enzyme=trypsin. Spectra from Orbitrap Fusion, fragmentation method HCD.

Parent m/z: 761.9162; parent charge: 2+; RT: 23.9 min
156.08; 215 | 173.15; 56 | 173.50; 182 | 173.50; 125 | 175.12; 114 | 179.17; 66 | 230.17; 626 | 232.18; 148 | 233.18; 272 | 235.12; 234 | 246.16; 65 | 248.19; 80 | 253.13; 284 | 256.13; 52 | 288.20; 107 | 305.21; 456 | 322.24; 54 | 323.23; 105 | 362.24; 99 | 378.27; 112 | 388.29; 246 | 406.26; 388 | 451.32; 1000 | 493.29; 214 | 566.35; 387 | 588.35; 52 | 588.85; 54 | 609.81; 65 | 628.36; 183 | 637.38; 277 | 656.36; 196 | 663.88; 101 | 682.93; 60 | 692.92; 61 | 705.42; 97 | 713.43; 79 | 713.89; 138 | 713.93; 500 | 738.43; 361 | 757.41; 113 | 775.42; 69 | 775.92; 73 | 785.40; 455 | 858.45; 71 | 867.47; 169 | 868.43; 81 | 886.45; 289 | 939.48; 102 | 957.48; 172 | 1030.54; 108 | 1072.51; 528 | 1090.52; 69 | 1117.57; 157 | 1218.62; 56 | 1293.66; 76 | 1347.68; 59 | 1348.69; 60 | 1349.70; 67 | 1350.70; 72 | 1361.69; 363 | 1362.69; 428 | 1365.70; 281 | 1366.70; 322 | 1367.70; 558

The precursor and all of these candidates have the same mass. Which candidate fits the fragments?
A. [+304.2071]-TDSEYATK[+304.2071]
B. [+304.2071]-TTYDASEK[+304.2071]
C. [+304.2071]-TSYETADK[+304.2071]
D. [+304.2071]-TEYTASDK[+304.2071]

Option C.

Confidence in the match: 0.99
What each peak is:
m/z 305.21: tag ion
m/z 378.27: a1
m/z 406.26: b1
m/z 451.32: y1
m/z 493.29: b2
m/z 566.35: y2
m/z 628.36: a3
m/z 637.38: y3
m/z 656.36: b3
m/z 738.43: y4
m/z 757.41: a4
m/z 785.40: b4
m/z 858.45: a5
m/z 867.47: y5
m/z 868.43: b5-H2O
m/z 886.45: b5
m/z 939.48: b6-H2O
m/z 957.48: b6
m/z 1030.54: y6
m/z 1072.51: b7
m/z 1117.57: y7